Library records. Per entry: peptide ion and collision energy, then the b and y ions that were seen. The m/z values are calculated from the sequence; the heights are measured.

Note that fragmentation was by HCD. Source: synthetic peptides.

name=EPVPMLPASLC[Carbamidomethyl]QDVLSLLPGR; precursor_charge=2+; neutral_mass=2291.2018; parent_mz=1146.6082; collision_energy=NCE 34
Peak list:
175.119 / 19 <y1>
227.103 / 12 <b2>
329.193 / 26 <y3>
442.277 / 15 <y4>
642.393 / 21 <y6>
667.348 / 10 <b6>
854.546 / 39 <y8>
969.573 / 9 <y9>
1257.662 / 19 <y11>
1370.746 / 10 <y12>
1457.778 / 9 <y13>
1625.868 / 100 <y15>
1967.045 / 14 <y18>

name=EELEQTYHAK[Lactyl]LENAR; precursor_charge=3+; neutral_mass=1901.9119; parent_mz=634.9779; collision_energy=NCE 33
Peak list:
175.119 / 32 <y1>
246.156 / 14 <y2>
259.092 / 44 <b2>
360.199 / 18 <y3>
372.177 / 8 <b3>
489.242 / 24 <y4>
505.773 / 78 <y8(2+)>
587.304 / 20 <y9(2+)>
602.326 / 37 <y5>
637.828 / 40 <y10(2+)>
766.379 / 4 <y12(2+)>
802.442 / 52 <y6>
873.479 / 100 <y7>
1010.538 / 54 <y8>
1173.601 / 12 <y9>
1274.649 / 7 <y10>

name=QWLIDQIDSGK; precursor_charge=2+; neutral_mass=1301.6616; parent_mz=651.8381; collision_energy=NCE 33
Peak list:
147.113 / 28 <y1>
204.134 / 20 <y2>
260.142 / 2 <y5(2+)>
291.166 / 60 <y3>
315.145 / 22 <b2>
406.193 / 52 <y4>
428.229 / 13 <b3>
519.277 / 24 <y5>
647.336 / 30 <y6>
762.363 / 100 <y7>
875.447 / 71 <y8>
988.531 / 62 <y9>
1156.563 / 3 <b10>
1174.610 / 4 <y10>

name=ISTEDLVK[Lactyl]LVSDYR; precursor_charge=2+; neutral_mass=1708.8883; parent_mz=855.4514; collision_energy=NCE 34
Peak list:
175.119 / 27 <y1>
201.123 / 15 <b2>
302.171 / 5 <b3>
338.182 / 100 <y2>
431.214 / 3 <b4>
453.209 / 7 <y3>
540.241 / 25 <y4>
546.241 / 15 <b5>
639.310 / 36 <y5>
659.325 / 7 <b6>
752.394 / 51 <y6>
952.510 / 95 <y7>
1051.578 / 58 <y8>
1164.662 / 25 <y9>
1279.689 / 25 <y10>
1408.732 / 12 <y11>
1509.780 / 6 <y12>
1596.812 / 7 <y13>

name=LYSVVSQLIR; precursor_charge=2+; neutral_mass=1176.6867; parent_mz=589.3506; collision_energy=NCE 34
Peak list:
175.119 / 26 <y1>
277.155 / 16 <b2>
288.203 / 8 <y2>
358.227 / 1 <y6(2+)>
364.187 / 10 <b3>
401.287 / 3 <y3>
463.255 / 2 <b4>
529.346 / 5 <y4>
616.378 / 38 <y5>
715.446 / 47 <y6>
814.515 / 17 <y7>
901.547 / 100 <y8>
1064.610 / 11 <y9>

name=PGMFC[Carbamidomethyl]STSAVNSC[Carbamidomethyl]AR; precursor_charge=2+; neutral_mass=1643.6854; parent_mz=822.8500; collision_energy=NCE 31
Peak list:
155.081 / 100 <b2>
175.119 / 29 <y1>
246.156 / 8 <y2>
286.122 / 89 <b3>
389.187 / 1 <y7(2+)>
432.703 / 2 <y8(2+)>
433.190 / 26 <b4>
483.227 / 1 <y9(2+)>
493.219 / 16 <y4>
593.221 / 13 <b5>
606.758 / 5 <y11(2+)>
607.262 / 47 <y5>
680.253 / 2 <b6>
680.293 / 1 <y12(2+)>
706.330 / 20 <y6>
745.813 / 1 <y13(2+)>
774.324 / 1 <y14(2+)>
777.367 / 28 <y7>
864.399 / 59 <y8>
939.370 / 1 <b9>
965.447 / 50 <y9>
1038.438 / 7 <b10>
1052.479 / 73 <y10>
1152.481 / 2 <b11>
1212.510 / 74 <y11>
1359.578 / 42 <y12>
1490.619 / 6 <y13>
1547.640 / 17 <y14>

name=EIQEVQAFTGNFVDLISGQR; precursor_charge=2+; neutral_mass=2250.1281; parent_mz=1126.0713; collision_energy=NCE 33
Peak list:
175.119 / 60 <y1>
243.134 / 17 <b2>
360.199 / 28 <y3>
371.193 / 37 <b3>
447.231 / 97 <y4>
500.235 / 65 <b4>
560.315 / 30 <y5>
599.304 / 11 <b5>
673.399 / 85 <y6>
788.426 / 48 <y7>
798.399 / 14 <b7>
887.495 / 18 <y8>
1034.563 / 19 <y9>
1148.606 / 17 <y10>
1205.627 / 72 <y11>
1306.675 / 100 <y12>
1453.743 / 91 <y13>
1524.781 / 82 <y14>
1652.839 / 54 <y15>
1751.907 / 18 <y16>

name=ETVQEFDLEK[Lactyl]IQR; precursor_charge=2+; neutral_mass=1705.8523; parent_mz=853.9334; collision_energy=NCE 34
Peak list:
175.119 / 58 <y1>
231.098 / 22 <b2>
303.178 / 29 <y2>
330.166 / 8 <b3>
416.262 / 21 <y3>
429.756 / 3 <y6(2+)>
587.267 / 3 <b5>
616.378 / 45 <y4>
745.420 / 37 <y5>
858.504 / 67 <y6>
973.531 / 68 <y7>
1120.600 / 100 <y8>
1249.642 / 80 <y9>
1377.701 / 36 <y10>
1476.769 / 5 <y11>

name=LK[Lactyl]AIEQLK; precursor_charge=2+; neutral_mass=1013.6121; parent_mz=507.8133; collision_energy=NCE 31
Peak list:
147.113 / 13 <y1>
260.197 / 9 <y2>
314.207 / 36 <b2>
385.245 / 19 <b3>
388.255 / 8 <y3>
451.271 / 19 <y7(2+)>
498.329 / 3 <b4>
517.298 / 12 <y4>
627.371 / 1 <b5>
630.382 / 23 <y5>
701.419 / 100 <y6>
755.430 / 3 <b6>
868.514 / 1 <b7>
901.535 / 25 <y7>

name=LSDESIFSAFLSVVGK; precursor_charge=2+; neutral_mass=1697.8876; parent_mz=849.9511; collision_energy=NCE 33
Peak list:
147.113 / 62 <y1>
201.123 / 94 <b2>
204.134 / 40 <y2>
303.203 / 48 <y3>
316.150 / 43 <b3>
402.271 / 16 <y4>
445.193 / 22 <b4>
489.303 / 37 <y5>
532.225 / 14 <b5>
602.387 / 20 <y6>
749.456 / 46 <y7>
820.493 / 23 <y8>
907.525 / 99 <y9>
1054.593 / 100 <y10>
1097.515 / 12 <b10>
1167.677 / 16 <y11>
1254.709 / 27 <y12>
1498.779 / 8 <y14>

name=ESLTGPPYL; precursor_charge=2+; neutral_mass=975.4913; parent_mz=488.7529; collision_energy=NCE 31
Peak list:
132.102 / 100 <y1>
217.082 / 22 <b2>
295.165 / 33 <y2>
392.218 / 39 <y3>
431.214 / 58 <b4>
546.292 / 33 <y5>
585.288 / 13 <b6>
647.340 / 17 <y6>
682.341 / 6 <b7>
760.424 / 1 <y7>
845.404 / 16 <b8>

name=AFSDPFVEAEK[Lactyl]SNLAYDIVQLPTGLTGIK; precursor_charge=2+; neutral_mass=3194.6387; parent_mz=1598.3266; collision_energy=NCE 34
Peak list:
147.113 / 3 <y1>
219.113 / 4 <b2>
317.218 / 6 <y3>
418.266 / 13 <y4>
421.172 / 5 <b4>
518.225 / 2 <b5>
531.350 / 2 <y5>
588.372 / 7 <y6>
665.293 / 5 <b6>
764.361 / 11 <b7>
786.472 / 100 <y8>
893.404 / 5 <b8>
899.556 / 22 <y9>
964.441 / 6 <b9>
1027.615 / 13 <y10>
1093.484 / 3 <b10>
1126.683 / 12 <y11>
1239.767 / 6 <y12>
1293.600 / 3 <b11>
1354.794 / 7 <y13>
1517.857 / 8 <y14>
1588.895 / 7 <y15>

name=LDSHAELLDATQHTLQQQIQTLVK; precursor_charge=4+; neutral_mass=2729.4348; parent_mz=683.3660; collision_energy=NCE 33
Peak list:
147.113 / 25 <y1>
229.118 / 13 <b2>
246.181 / 17 <y2>
294.689 / 3 <y5(2+)>
327.148 / 5 <b6(2+)>
351.231 / 3 <y6(2+)>
359.265 / 11 <y3>
383.690 / 4 <b7(2+)>
440.232 / 2 <b8(2+)>
453.209 / 11 <b4>
460.313 / 30 <y4>
497.746 / 13 <b9(2+)>
511.583 / 2 <b14(3+)>
524.246 / 21 <b5>
533.264 / 2 <b10(2+)>
583.788 / 3 <b11(2+)>
588.372 / 59 <y5>
653.289 / 67 <b6>
701.456 / 75 <y6>
716.347 / 9 <b13(2+)>
718.915 / 4 <y12(2+)>
766.373 / 100 <b7>
766.871 / 33 <b14(2+)>
782.944 / 2 <y13(2+)>
823.413 / 27 <b15(2+)>
829.514 / 34 <y7>
833.468 / 4 <y14(2+)>
868.986 / 8 <y15(2+)>
879.457 / 21 <b8>
887.442 / 41 <b16(2+)>
926.500 / 18 <y16(2+)>
951.471 / 19 <b17(2+)>
957.573 / 16 <y8>
983.042 / 3 <y17(2+)>
994.484 / 24 <b9>
1015.500 / 14 <b18(2+)>
1065.521 / 10 <b10>
1072.043 / 2 <b19(2+)>
1085.631 / 4 <y9>
1166.569 / 3 <b11>
1198.715 / 4 <y10>
1294.627 / 6 <b12>
1299.763 / 8 <y11>

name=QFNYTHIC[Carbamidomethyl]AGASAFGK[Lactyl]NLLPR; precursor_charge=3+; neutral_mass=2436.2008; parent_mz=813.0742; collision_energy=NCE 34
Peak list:
175.119 / 27 <y1>
272.172 / 89 <y2>
276.134 / 8 <b2>
385.256 / 28 <y3>
390.177 / 2 <b3>
498.340 / 13 <y4>
508.798 / 2 <y8(2+)>
612.383 / 37 <y5>
623.351 / 3 <y11(2+)>
791.347 / 5 <b6>
812.499 / 18 <y6>
869.520 / 100 <y7>
904.431 / 6 <b7>
1016.589 / 73 <y8>
1087.626 / 30 <y9>
1174.658 / 35 <y10>
1192.520 / 2 <b10>
1245.695 / 4 <y11>
1302.716 / 16 <y12>
1373.754 / 11 <y13>